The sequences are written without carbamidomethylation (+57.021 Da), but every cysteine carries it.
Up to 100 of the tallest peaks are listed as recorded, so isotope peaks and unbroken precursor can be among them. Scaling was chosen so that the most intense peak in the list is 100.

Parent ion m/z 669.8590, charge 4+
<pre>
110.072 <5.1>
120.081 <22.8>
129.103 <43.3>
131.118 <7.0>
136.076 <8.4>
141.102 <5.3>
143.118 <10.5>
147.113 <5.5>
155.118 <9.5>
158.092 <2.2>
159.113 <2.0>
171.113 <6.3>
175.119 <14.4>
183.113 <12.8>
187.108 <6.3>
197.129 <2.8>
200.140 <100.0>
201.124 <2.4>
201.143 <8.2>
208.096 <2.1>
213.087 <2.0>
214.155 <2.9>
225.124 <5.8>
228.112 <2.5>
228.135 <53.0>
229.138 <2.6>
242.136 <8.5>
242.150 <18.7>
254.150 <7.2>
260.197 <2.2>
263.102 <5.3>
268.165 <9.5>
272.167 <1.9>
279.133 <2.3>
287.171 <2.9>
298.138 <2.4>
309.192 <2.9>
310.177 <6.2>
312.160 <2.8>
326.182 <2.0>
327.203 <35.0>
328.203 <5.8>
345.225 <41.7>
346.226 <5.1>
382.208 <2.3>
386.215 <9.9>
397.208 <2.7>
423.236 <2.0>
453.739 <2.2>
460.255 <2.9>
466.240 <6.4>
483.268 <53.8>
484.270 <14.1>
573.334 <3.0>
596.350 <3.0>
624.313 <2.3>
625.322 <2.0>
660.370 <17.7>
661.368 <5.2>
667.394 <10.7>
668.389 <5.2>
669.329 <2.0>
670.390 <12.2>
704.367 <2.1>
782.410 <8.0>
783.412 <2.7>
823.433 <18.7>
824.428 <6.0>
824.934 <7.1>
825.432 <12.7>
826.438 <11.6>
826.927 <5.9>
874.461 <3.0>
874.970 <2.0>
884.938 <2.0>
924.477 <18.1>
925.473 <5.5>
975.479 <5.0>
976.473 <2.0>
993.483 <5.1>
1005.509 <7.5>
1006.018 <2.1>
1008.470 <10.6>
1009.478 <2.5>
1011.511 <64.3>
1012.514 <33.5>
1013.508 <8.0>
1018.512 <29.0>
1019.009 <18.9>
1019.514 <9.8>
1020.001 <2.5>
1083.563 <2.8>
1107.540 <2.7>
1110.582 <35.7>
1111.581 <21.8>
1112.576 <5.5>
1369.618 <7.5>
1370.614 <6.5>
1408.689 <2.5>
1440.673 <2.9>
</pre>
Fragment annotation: y1 +R = 175.119, y2 +P = 272.167, y4 +GG = 386.215, y5 +P = 483.268, y5++ = 242.136, y6 +L = 596.350, y7 +A = 667.394, y8 +D = 782.410, y20++ = 1018.512, b2 +IQ = 242.150, b16++ = 824.934, b17++ +V = 874.461, b19++ +FD = 1005.509, y1-NH3 = 158.092, y3-NH3 = 312.160, y5-NH3 = 466.240, y10-NH3 = 1011.511, b2-NH3 = 225.124, a2 = 214.155, LPG internal = 268.165, SAK internal = 287.171, DALP internal = 397.208, F immonium = 120.081, y5 isotope = 484.270, y8 isotope = 783.412, b16++ isotope = 825.432, b17++ isotope = 874.970, b19++ isotope = 1006.018, y10-NH3 isotope = 1012.514, y20++ isotope = 1019.009, y20++ 2nd isotope = 1019.514
Candidate sequences: {"IQISAKPATDSRPAPDVFDALPGGPR": "90%"}
Modified residues: none | Error: +1.4 ppm | Intensity explained: 37% | Cleavages seen: 11 of 25 | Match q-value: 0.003 | Observed mass: 2675.407 Da | Specificity: one end was not made by the enzyme | Order not fixed by the main ion series: I1-Q2, I3-K6, P7-D16

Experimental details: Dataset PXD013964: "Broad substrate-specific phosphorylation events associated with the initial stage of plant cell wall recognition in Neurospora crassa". The sample originates from Neurospora crassa. Conditions of this sample: strain: FGSC 2489; genotype: wild type; medium: Vogel's salts, pre-grown on 2% sucrose; treatment: D-galacturonic acid + L-rhamnose; dose: 1 mM each; time: 2 minute. The proteins had been digested by trypsin. Run on Q Exactive.